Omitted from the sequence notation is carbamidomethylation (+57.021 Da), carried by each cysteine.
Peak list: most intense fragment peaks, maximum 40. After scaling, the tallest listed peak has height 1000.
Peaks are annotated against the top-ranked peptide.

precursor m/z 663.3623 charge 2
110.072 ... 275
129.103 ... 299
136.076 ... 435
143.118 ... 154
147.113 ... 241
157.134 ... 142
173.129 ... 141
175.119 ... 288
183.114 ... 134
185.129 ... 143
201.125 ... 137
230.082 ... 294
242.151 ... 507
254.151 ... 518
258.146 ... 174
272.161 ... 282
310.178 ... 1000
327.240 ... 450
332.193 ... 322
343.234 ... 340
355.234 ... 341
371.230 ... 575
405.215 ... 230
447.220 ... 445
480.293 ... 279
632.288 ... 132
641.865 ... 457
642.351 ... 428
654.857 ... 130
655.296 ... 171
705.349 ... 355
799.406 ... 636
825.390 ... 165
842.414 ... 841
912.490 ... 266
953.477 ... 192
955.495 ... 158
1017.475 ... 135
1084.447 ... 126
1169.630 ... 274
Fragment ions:
175.119	y(1)
705.349	y(5)
842.414	y(6)
955.495	y(7)
201.125	b(2)
272.161	b(3)
371.230	b(4)
825.390	y(6)-NH3
183.114	b(2)-H2O
254.151	b(3)-H2O
173.129	a(2)
343.234	a(4)
654.857	prec-NH3^2
258.146	int(SAV)
110.072	immonium H
Rank 1: ISAVIHTEK(carb)ER
Confidence: high, 85%
Other possibilities: another sequence or form (very low, 15%)
Theoretical neutral mass: 1324.7099 Da; Matched intensity: 36%; Bond coverage: 6 of 10; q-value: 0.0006; Species: Enterobacter cloacae; Measured neutral mass: 1324.710 Da; Order not fixed by the main ion series: I1-S2, T7-E10

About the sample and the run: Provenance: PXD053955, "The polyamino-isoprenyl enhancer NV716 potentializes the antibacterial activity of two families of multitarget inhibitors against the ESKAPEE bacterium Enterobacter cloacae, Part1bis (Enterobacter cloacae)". Material from Enterobacter cloacae was analysed. Digest: trypsin. Acquired on Q Exactive Plus. Fragments with a clear isotope pattern were recalculated as singly charged ions.